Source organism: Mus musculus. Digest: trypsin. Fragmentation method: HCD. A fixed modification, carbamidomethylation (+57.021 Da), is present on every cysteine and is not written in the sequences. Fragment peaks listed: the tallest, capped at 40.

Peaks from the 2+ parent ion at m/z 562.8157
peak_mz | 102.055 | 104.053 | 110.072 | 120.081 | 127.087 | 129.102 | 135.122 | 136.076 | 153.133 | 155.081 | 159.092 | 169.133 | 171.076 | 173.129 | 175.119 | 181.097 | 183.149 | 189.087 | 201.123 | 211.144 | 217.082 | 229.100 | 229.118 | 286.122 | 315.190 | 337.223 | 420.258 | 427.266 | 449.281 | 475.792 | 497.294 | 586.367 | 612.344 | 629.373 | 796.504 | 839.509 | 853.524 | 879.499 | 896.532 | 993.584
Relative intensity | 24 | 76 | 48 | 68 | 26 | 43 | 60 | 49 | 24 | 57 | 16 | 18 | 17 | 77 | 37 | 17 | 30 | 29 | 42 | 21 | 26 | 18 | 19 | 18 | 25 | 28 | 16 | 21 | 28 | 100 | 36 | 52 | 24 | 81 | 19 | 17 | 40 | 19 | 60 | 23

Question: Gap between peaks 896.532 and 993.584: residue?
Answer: The gap comes to 97.052. The residue that fits is proline (P), residue mass 97.053.

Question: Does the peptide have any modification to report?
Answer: Yes. Modification entry: citrullination on R7.

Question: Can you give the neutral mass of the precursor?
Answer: Taking the proton mass 1.00728 off the m/z and then multiplying by 2 gives 1123.617 Da.

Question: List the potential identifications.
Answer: MPGPLPR[Deamidated]SLR (high, 90%)

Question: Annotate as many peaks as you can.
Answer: immonium M at 104.053, y1 at 175.119, b2 at 229.100, b3 at 286.122, y5++ at 315.190, y7++ at 420.258, y9++ at 497.294, y5-NH3 at 612.344, y5 at 629.373, y7 at 839.509, y8-NH3 at 879.499, y8 at 896.532, y9 at 993.584